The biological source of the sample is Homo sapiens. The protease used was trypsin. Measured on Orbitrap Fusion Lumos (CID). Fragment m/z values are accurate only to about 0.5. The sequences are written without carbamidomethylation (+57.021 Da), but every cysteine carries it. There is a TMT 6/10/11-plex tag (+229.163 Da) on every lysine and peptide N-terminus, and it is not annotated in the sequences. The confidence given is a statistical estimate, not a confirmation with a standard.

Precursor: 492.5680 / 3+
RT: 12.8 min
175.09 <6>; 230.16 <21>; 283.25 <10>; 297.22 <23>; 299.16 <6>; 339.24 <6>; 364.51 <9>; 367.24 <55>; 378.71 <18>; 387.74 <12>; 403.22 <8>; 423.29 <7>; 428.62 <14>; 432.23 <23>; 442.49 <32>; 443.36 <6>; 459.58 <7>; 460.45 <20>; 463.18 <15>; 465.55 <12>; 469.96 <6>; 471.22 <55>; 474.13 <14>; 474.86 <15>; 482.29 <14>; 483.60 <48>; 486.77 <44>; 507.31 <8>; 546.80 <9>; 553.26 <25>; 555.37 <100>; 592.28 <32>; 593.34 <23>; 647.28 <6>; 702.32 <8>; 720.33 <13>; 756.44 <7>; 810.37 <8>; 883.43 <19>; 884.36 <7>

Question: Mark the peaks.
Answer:
mz,ion
555.37,y_8^2+
367.24,b_1
486.77,parent-H2O^3+
592.28,y_4
442.49,y_6^2+
883.43,y_6
378.71,b_4^2+
463.18,y_3
720.33,y_5
702.32,y_5-H2O
756.44,b_4
175.09,y_1
339.24,a_1

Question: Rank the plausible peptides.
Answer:
#1 HPEYQEQCR [high]